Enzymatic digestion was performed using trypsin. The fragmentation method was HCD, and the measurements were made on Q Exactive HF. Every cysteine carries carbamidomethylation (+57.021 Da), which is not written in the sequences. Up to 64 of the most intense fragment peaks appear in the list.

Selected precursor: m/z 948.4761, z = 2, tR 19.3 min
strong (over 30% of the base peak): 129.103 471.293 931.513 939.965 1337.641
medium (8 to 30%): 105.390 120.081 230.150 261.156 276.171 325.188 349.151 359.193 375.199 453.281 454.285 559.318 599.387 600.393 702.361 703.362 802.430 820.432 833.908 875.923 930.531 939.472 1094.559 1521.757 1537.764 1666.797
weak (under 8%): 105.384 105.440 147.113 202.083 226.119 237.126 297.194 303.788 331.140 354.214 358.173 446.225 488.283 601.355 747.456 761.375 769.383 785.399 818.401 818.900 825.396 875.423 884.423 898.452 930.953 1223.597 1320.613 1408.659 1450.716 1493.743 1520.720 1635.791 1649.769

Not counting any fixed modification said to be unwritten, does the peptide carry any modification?
No, none.

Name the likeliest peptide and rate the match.
1) TKESINEYRTDALNNK	99%

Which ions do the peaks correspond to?
y1: 147.113
y2: 261.156
y3: 375.199
y4: 488.283
y9: 1094.559
y10: 1223.597
y12: 1450.716
y13: 1537.764
y13^2+: 769.383
y14: 1666.797
y14^2+: 833.908
b2: 230.150
b3: 359.193
b4: 446.225
b5: 559.318
b11: 1337.641
b12: 1408.659
b13: 1521.757
b13^2+: 761.375
b14: 1635.791
b14^2+: 818.401
b15^2+: 875.423
y1-18: 129.103
y3-17: 358.173
y13-17: 1520.720
y14-17: 1649.769
y14-17^2+: 825.396
b11-17: 1320.613
precursor-18^2+: 939.472
precursor-17^2+: 939.965
b14^2+ M+1: 818.900
b15^2+ M+1: 875.923

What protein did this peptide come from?
Major antigen-like (LOC116302485, A0A6P8ILG1, Actinia tenebrosa), residues 281 to 296.